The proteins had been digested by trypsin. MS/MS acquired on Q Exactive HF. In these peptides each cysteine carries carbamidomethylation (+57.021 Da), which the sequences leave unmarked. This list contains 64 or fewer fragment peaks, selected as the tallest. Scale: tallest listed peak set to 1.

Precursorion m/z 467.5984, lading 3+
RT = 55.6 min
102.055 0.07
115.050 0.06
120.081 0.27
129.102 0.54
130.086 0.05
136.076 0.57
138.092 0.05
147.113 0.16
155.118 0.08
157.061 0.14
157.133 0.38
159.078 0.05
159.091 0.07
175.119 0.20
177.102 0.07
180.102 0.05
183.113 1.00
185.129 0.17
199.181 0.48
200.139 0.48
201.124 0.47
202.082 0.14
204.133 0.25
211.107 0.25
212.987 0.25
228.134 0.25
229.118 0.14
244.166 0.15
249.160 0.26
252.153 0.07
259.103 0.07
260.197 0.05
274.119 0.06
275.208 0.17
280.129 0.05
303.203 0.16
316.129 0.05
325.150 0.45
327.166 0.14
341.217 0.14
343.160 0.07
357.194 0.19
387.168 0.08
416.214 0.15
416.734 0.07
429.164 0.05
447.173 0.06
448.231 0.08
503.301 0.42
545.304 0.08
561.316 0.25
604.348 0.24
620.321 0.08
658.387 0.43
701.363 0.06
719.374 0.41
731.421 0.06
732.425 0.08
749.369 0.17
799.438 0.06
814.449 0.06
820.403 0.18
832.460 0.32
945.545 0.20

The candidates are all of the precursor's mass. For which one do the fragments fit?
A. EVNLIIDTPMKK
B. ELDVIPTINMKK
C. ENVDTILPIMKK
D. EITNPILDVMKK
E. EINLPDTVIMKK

Candidate A: EVNLIIDTPMKK.

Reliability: high
Identified fragments: 129.10 [y1-H2O], 201.12 [a2], 325.15 [b3-H2O], 503.30 [y4], 719.37 [y6], 832.46 [y7], 211.11 [b2-H2O], 604.35 [y5], 945.55 [y8], 357.19 [internal PMK], 275.21 [y2], 147.11 [y1], 229.12 [b2], 341.22 [internal NLI], 416.73 [y7^2+], 252.15 [y4^2+], 343.16 [b3], 102.06 [a1], 814.45 [y7-H2O], 701.36 [y6-H2O], 130.09 [y1-NH3]